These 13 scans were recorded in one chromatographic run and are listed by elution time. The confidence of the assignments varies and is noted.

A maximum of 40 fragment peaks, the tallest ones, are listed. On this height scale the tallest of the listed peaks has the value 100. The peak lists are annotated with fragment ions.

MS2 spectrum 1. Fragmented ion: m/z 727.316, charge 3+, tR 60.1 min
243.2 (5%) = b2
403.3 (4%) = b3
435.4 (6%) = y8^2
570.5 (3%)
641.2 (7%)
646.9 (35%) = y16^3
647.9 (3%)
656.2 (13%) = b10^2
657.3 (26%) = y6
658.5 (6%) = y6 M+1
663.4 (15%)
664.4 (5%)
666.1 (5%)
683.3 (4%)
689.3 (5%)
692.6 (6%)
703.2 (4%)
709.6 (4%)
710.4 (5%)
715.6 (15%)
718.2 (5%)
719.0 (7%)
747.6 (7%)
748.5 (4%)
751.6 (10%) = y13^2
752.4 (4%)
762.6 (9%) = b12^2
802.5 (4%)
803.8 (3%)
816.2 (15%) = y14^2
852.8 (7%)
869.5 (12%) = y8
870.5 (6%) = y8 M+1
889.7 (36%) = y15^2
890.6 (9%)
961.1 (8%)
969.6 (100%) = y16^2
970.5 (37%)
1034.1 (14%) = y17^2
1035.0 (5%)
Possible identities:
* IEC(cam)FEC(cam)NSRDPDPNIADK (90%)
Cleavage: one end was not made by the enzyme

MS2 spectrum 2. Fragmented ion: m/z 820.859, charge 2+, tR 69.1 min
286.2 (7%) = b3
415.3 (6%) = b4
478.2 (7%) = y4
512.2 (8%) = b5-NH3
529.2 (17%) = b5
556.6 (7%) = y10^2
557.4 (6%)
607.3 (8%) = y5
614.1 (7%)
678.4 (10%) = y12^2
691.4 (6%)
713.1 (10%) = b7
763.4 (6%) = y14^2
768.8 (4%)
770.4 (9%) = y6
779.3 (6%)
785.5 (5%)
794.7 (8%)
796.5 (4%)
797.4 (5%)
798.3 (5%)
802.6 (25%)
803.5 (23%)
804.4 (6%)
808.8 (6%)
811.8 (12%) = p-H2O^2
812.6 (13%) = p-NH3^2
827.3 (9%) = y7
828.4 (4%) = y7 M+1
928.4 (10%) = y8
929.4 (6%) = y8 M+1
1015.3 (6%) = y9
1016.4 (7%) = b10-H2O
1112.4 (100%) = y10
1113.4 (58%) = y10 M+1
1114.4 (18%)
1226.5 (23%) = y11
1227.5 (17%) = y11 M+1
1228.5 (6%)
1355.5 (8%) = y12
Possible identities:
* N(deam)GIENPSTGYEMEAK (95%)

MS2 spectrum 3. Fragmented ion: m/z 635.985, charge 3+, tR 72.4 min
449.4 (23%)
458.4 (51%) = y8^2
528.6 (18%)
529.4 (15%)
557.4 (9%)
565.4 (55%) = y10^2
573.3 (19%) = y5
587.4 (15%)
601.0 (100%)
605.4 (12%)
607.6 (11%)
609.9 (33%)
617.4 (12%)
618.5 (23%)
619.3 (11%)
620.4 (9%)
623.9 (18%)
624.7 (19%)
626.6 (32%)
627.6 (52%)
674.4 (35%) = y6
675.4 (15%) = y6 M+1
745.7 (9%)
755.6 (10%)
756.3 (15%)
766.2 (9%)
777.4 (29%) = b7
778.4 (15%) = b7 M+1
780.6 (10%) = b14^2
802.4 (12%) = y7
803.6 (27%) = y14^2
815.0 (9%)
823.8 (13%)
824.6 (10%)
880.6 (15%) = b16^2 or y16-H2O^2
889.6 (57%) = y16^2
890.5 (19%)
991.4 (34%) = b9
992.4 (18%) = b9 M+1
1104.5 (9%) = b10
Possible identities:
* KGN(deam)DFVDVDLKTPEAEK (95%)

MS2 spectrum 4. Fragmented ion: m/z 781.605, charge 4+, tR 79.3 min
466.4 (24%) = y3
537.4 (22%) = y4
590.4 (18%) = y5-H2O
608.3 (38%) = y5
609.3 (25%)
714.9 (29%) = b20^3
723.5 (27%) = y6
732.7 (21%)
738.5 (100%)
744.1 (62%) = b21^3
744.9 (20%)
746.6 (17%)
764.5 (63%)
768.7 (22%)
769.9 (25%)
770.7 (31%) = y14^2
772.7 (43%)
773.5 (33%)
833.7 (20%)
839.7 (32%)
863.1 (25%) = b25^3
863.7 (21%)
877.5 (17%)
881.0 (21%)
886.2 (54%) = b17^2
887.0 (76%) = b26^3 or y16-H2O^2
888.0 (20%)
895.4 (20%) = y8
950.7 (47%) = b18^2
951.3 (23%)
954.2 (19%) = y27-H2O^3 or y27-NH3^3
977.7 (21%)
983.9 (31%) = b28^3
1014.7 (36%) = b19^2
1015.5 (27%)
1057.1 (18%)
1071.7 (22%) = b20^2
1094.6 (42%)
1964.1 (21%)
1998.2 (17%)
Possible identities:
* VFN(deam)GKEAAEMGVVNHSVEQNSDGDAAYQR (45%)
* VFNGKEAAEMGVVN(deam)HSVEQNSDGDAAYQR (15%)
* other (40%)
The site of the modification is ambiguous.

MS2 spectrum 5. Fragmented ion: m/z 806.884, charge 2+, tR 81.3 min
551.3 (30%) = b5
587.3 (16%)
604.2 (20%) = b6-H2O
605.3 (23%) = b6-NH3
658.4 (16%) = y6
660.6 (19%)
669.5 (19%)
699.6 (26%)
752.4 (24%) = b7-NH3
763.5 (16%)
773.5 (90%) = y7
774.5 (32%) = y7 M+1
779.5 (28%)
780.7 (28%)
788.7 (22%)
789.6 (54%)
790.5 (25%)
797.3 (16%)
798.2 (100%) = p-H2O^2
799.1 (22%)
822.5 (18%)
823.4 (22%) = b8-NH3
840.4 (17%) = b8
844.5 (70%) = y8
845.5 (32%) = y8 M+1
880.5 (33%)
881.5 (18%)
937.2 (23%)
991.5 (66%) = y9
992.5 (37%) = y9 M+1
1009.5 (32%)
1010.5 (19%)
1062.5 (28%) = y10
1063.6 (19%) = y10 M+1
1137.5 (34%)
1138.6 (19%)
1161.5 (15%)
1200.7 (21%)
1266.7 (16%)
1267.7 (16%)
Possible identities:
* GTDYNAFAN(deam)GNLQVK (85%)
* other (15%)

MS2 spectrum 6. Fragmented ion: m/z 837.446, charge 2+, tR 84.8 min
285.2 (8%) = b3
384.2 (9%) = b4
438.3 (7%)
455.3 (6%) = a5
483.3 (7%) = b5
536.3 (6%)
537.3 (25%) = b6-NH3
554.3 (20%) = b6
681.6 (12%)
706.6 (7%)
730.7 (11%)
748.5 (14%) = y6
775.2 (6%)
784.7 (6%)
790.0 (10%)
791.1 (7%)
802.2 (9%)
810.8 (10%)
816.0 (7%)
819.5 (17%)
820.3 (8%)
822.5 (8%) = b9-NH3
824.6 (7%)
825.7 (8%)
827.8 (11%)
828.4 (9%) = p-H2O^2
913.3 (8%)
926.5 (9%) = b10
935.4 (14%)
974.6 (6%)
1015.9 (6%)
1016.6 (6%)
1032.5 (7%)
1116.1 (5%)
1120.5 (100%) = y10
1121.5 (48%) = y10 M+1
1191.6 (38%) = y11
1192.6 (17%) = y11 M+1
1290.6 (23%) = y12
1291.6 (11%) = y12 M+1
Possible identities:
* NVAVVAPTSSPDTFIR (90%)
Cleavage: one end was not made by the enzyme

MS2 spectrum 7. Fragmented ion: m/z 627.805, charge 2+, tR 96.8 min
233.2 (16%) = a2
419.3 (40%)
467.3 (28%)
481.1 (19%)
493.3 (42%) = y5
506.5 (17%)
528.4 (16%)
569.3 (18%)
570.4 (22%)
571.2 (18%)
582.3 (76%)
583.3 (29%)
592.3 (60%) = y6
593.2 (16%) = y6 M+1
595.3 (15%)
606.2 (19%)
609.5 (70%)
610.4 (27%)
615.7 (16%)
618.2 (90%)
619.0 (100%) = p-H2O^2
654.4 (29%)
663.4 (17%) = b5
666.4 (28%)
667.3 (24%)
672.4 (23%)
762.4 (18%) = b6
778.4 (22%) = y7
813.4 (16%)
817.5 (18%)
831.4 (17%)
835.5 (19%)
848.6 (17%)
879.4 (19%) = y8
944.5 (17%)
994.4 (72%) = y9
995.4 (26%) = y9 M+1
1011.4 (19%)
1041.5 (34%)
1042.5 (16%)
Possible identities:
* IFN(deam)TWVGDSSK (99%)

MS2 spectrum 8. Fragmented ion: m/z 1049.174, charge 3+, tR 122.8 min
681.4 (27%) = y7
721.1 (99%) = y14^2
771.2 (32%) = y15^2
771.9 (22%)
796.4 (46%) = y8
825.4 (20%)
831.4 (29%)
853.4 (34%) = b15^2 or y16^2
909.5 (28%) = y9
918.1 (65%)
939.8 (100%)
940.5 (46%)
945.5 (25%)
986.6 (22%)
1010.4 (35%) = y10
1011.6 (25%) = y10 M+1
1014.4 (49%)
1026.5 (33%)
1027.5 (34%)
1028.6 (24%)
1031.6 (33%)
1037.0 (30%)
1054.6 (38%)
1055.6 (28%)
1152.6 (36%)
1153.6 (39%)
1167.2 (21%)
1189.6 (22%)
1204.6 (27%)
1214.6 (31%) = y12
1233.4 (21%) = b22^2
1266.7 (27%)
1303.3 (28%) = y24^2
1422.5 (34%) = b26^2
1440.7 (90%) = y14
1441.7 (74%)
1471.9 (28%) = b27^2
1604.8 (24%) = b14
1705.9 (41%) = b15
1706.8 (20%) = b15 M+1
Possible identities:
* AVLQEDLDTQKAEYTPEGFTLDGSSFVGK (90%)
Cleavage: one end was not made by the enzyme

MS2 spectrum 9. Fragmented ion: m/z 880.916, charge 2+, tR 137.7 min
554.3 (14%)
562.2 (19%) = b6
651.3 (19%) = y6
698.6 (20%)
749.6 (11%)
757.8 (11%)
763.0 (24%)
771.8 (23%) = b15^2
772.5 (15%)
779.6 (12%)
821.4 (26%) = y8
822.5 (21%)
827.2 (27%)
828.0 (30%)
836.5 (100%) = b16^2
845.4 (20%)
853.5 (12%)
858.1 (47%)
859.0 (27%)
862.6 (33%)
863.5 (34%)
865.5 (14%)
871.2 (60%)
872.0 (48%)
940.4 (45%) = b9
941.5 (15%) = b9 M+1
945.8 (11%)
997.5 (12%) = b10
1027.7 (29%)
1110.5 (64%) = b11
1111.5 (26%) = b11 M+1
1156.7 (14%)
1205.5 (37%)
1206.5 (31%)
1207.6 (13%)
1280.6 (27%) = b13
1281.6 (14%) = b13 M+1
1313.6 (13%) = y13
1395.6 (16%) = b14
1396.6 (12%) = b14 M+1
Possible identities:
* N(deam)FNAGGHQLGLGLDFEA (75%)
* NFN(deam)AGGHQLGLGLDFEA (20%)
The site of the modification is ambiguous.

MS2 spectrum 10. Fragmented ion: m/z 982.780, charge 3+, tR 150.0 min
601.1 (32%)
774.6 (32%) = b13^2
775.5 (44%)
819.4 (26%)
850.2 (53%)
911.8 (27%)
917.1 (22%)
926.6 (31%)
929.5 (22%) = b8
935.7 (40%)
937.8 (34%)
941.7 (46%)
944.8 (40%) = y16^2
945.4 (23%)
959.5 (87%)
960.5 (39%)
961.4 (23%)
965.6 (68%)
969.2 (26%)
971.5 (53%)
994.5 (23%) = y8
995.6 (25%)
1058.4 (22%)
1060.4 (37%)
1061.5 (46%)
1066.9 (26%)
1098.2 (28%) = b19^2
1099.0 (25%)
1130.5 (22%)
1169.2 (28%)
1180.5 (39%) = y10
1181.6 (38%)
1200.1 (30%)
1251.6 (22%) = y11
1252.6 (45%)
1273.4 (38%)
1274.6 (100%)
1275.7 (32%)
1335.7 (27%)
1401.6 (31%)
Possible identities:
* KQDLEDSLQAQQYFADANEAESWMK with an M+1 precursor (70%)
* KQDLEDSLQAQQYFADAN(deam)EAESWMK (5%)
* other (25%)

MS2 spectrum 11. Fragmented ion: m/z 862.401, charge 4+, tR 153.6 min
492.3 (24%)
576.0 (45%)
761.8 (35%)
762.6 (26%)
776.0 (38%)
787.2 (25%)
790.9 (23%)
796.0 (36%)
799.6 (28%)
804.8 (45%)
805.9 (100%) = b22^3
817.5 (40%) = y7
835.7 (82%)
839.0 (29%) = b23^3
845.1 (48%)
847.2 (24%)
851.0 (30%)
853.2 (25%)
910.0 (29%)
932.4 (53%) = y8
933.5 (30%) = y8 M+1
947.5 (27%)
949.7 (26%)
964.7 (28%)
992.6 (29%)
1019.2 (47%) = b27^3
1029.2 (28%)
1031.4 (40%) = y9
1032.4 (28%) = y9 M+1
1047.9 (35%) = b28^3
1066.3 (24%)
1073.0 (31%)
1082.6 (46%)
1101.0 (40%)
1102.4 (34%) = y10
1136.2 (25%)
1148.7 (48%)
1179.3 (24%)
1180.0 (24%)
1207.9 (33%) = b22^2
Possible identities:
* LVMPGGIDTHTHMQLPFM(ox)GTYAVDDFYSGTK with an M+1 precursor (80%)
* other (20%)

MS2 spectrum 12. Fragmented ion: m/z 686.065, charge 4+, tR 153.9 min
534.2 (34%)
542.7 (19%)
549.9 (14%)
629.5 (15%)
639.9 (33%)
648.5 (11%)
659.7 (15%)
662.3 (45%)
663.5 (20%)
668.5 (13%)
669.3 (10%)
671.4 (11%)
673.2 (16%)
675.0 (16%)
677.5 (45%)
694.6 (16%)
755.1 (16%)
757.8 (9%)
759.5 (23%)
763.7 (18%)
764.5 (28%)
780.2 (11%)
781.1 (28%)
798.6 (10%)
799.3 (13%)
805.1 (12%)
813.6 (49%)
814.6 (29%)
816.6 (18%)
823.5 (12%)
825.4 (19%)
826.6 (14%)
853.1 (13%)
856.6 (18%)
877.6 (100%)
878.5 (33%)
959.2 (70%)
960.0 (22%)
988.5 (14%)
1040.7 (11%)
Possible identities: no confident match

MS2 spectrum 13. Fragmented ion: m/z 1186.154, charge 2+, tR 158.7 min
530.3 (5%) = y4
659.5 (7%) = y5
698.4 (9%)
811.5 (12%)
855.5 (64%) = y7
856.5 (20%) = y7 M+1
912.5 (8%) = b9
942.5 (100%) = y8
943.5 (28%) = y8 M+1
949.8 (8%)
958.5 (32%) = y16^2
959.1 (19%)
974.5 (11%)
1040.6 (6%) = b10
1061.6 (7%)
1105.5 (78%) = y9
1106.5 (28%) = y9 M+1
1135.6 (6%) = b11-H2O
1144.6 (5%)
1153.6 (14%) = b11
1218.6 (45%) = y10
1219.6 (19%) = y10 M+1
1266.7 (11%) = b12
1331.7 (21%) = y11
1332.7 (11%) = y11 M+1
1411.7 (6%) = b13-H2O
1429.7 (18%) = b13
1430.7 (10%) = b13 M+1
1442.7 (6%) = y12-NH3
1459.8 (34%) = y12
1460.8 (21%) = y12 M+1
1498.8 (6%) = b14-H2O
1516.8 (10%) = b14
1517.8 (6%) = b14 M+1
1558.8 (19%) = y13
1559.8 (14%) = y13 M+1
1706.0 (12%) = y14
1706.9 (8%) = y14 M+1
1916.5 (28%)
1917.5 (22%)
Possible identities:
* GLN(deam)GIPLFVQLLYSPVENIQR (85%)
* other (15%)

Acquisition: Sample from Magallana gigas. The sample: material: gill mitochondria; extract: phosphoprotein-enriched mitochondrial proteins. The proteins had been digested by trypsin. Dissociation method: CID. Fragment m/z values are accurate only to about 0.5.